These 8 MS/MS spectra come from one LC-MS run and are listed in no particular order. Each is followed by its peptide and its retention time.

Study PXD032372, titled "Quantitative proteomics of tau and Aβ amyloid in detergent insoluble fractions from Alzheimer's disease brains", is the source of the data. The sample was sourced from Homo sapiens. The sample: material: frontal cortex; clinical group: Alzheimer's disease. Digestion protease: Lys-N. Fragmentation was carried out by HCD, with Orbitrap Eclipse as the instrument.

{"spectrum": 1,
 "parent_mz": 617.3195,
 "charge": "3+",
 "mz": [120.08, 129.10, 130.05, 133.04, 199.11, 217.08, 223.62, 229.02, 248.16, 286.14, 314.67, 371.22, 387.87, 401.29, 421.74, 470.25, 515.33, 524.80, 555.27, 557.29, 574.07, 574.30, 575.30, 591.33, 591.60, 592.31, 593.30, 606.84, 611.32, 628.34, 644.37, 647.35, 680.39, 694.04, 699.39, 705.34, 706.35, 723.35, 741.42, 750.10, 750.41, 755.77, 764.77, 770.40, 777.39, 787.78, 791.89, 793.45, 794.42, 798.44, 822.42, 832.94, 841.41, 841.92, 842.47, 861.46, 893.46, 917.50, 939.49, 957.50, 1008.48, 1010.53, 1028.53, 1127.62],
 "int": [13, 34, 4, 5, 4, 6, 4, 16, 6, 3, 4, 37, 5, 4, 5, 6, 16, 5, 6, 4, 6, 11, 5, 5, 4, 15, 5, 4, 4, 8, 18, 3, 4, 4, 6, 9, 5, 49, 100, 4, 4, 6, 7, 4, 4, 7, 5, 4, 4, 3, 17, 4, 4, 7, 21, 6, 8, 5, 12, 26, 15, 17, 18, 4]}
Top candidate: KQSFTMVADTPENLRL
Confidence: confident
Matched peaks: 401.29 y3; 515.33 y4; 644.37 y5; 741.42 y6; 371.22 y6²⁺; 842.47 y7; 421.74 y7²⁺; 957.50 y8; 1028.53 y9; 592.31 b5; 723.35 b6; 822.42 b7; 893.46 b8; 1008.48 b9; 555.27 b10²⁺; 939.49 y8-H2O; 470.25 y8-H2O²⁺; 1010.53 y9-H2O; 120.08 b2-H2O²⁺; 574.30 b5-H2O; 705.34 b6-H2O; 794.42 a7; 611.32 p-H2O³⁺; 199.11 TP internal; 217.08 DT internal; 286.14 VAD internal
RT: 73.7 min

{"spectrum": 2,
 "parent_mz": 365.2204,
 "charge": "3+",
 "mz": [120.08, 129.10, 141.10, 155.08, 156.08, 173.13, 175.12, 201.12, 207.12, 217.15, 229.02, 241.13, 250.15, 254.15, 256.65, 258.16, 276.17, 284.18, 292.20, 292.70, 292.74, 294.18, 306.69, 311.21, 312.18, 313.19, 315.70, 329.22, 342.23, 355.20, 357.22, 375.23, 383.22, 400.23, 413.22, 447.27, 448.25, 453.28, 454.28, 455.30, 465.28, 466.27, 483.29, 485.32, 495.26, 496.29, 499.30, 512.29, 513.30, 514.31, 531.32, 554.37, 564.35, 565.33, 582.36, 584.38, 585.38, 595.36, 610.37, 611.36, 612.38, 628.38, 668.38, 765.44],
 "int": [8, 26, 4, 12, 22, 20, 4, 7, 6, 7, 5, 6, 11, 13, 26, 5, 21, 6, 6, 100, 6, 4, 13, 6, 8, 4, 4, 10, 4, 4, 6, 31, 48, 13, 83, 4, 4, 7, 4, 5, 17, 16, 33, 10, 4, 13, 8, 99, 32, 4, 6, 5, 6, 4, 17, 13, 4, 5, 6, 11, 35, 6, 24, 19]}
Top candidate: KSLPGVVTRH
Confidence: confident
Matched peaks: 156.08 y1; 312.18 y2; 413.22 y3; 207.12 y3²⁺; 512.29 y4; 256.65 y4²⁺; 611.36 y5; 668.38 y6; 765.44 y7; 383.22 y7²⁺; 329.22 b3; 483.29 b5; 582.36 b6; 495.26 y4-NH3; 311.21 b3-H2O; 465.28 b5-H2O; 466.27 b5-NH3; 564.35 b6-H2O; 565.33 b6-NH3; 155.08 PG internal; 173.13 SL-CO internal; 201.12 SL internal; 254.15 PGV internal; 258.16 TR internal; 355.20 SLPG internal; 357.22 VTR internal; 610.37 PGVVTR internal
RT: 22.5 min

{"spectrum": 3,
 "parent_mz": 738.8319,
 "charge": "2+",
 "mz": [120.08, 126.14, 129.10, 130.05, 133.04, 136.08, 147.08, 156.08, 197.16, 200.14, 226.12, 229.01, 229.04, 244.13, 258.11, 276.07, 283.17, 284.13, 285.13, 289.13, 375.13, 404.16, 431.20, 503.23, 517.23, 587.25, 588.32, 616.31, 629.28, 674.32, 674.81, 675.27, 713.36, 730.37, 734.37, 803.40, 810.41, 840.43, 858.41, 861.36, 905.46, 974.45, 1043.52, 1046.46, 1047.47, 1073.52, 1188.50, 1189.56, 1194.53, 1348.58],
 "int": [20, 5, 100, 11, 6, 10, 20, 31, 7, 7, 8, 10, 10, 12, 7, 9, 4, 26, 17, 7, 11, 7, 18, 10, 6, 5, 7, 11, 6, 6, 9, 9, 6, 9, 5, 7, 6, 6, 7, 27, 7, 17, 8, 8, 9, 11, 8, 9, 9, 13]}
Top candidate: KC[+57.0215]DVLWEDFHQ
Confidence: confident
Matched peaks: 147.08 y1; 284.13 y2; 431.20 y3; 675.27 y5; 861.36 y6; 1348.58 y10; 289.13 b2; 404.16 b3; 503.23 b4; 616.31 b5; 1046.46 b8; 130.05 y1-NH3; 588.32 a5; 120.08 immonium F; 133.04 immonium C(cam)
RT: 66.4 min

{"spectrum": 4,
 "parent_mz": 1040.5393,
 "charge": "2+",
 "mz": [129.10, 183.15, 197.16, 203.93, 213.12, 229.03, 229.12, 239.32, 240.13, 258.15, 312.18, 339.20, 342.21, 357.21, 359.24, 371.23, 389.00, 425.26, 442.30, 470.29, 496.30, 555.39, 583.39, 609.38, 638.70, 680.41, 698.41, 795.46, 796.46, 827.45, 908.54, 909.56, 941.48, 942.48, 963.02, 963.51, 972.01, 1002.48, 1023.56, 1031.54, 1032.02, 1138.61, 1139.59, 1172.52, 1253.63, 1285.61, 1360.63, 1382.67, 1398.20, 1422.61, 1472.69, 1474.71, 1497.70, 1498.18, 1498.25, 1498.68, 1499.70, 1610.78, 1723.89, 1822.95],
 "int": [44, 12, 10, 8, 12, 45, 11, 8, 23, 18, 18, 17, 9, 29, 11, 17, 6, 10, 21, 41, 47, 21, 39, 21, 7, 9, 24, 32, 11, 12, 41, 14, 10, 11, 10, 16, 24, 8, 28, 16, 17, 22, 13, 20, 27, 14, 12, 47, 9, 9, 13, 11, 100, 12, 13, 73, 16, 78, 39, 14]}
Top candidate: KEVLLDEDDDLWIALRH
Confidence: confident
Matched peaks: 312.18 y2; 425.26 y3; 496.30 y4; 609.38 y5; 795.46 y6; 908.54 y7; 1023.56 y8; 1138.61 y9; 1253.63 y10; 1382.67 y11; 1497.70 y12; 1610.78 y13; 1822.95 y15; 258.15 b2; 357.21 b3; 470.29 b4; 583.39 b5; 698.41 b6; 827.45 b7; 942.48 b8; 1172.52 b10; 1285.61 b11; 963.02 b16²⁺; 240.13 b2-H2O; 339.20 b3-H2O; 680.41 b6-H2O; 442.30 a4; 555.39 a5; 1031.54 p-H2O²⁺; 1032.02 p-NH3²⁺; 229.12 EV internal
RT: 87.6 min

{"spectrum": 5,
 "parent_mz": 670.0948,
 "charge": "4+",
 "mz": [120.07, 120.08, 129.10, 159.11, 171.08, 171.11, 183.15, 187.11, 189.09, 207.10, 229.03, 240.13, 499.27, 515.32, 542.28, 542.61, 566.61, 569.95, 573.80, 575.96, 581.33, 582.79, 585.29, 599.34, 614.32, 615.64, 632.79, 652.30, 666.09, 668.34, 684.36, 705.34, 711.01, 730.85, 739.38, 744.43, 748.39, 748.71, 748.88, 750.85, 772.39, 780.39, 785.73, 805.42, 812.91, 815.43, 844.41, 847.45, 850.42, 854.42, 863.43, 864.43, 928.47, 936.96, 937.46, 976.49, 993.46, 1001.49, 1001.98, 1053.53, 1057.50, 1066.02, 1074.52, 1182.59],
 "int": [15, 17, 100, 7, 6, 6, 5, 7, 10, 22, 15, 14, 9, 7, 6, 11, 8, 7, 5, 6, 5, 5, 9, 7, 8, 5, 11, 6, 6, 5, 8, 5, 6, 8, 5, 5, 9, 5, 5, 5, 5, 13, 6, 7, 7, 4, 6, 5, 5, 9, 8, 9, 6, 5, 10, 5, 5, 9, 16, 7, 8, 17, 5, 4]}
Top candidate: KSVTVTQKVEEHEETFEEKLVST
Confidence: confident
Matched peaks: 120.07 y1; 207.10 y2; 805.42 y7; 1053.53 y9; 1182.59 y10; 850.42 y22³⁺; 515.32 b5; 744.43 b7; 748.39 b13²⁺; 499.27 b13³⁺; 812.91 b14²⁺; 542.28 b14³⁺; 863.43 b15²⁺; 575.96 b15³⁺; 936.96 b16²⁺; 1001.49 b17²⁺; 1066.02 b18²⁺; 711.01 b18³⁺; 189.09 y2-H2O; 582.79 y10-H2O²⁺; 599.34 b6-NH3; 739.38 b13-H2O²⁺; 854.42 b15-H2O²⁺; 928.47 b16-NH3²⁺; 1057.50 b18-NH3²⁺; 120.08 immonium F; 542.61 b14³⁺ isotope; 937.46 b16²⁺ isotope
RT: 55.9 min

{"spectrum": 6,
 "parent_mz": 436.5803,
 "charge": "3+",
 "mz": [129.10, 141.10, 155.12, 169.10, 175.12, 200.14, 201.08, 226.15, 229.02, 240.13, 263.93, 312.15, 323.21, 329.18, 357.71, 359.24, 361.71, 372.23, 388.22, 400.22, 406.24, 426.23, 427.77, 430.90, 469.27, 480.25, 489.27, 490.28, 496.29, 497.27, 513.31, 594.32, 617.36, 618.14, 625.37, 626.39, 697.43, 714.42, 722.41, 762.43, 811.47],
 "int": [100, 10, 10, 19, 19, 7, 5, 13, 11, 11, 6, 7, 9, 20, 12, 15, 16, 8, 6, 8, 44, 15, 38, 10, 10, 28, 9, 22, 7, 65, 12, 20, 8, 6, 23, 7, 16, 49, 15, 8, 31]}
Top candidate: KEAPAPPKAEAKA
Confidence: confident
Matched peaks: 489.27 y5; 617.36 y6; 714.42 y7; 357.71 y7²⁺; 811.47 y8; 406.24 y8²⁺; 490.28 y10²⁺; 329.18 b3; 426.23 b4; 497.27 b5; 594.32 b6; 400.22 y4-H2O; 240.13 b2-H2O; 312.15 b3-NH3; 480.25 b5-NH3; 469.27 a5; 430.90 p-NH3³⁺; 141.10 AP-CO internal; 169.10 AP internal; 226.15 PK internal; 323.21 PPK internal; 625.37 PKAEAK internal
RT: 18.8 min

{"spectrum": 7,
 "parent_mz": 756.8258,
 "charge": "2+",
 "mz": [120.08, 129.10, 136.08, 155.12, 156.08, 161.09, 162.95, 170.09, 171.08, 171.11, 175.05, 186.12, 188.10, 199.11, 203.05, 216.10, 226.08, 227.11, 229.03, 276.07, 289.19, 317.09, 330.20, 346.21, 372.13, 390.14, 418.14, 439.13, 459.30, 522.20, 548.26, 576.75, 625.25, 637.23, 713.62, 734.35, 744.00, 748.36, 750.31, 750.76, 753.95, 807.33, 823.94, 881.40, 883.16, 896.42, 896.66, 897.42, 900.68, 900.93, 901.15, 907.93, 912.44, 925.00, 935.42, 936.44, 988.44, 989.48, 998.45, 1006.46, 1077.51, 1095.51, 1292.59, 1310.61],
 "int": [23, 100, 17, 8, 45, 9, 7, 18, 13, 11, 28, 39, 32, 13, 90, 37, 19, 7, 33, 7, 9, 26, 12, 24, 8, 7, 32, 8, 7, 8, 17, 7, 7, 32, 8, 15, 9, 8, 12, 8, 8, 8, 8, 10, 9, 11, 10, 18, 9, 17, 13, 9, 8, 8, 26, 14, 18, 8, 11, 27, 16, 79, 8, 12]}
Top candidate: [+42.0106]-C[+57.0215]NTPTYC[+57.0215]DLGKAA
Confidence: confident
Matched peaks: 161.09 y2; 289.19 y3; 346.21 y4; 734.35 y7; 897.42 y8; 998.45 y9; 1095.51 y10; 548.26 y10²⁺; 203.05 b1; 317.09 b2; 418.14 b3; 1077.51 y10-H2O; 1292.59 y12-H2O; 175.05 a1; 390.14 a3; 522.20 PTYC[+57.0215] internal; 637.23 PTYC[+57.0215]D internal; 750.31 PTYC[+57.0215]DL internal; 136.08 immonium Y
RT: 66.7 min

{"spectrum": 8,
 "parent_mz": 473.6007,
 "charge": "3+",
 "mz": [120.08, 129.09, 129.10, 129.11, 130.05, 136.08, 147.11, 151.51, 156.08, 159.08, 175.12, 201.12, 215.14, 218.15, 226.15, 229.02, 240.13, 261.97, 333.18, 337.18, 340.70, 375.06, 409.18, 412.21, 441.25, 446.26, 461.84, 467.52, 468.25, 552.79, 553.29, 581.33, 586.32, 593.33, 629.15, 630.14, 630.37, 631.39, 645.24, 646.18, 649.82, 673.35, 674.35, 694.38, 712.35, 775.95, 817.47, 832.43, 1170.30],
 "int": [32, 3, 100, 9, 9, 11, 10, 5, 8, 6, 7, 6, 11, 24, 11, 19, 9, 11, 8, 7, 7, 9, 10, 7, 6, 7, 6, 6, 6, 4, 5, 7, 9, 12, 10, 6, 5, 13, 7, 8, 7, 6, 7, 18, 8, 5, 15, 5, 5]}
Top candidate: KEPKEITFLDAK
Confidence: confident
Matched peaks: 147.11 y1; 218.15 y2; 333.18 y3; 446.26 y4; 593.33 y5; 694.38 y6; 581.33 y10²⁺; 129.10 y1-H2O; 201.12 y2-NH3; 240.13 b2-H2O; 337.18 b3-H2O; 120.08 immonium F
RT: 42.4 min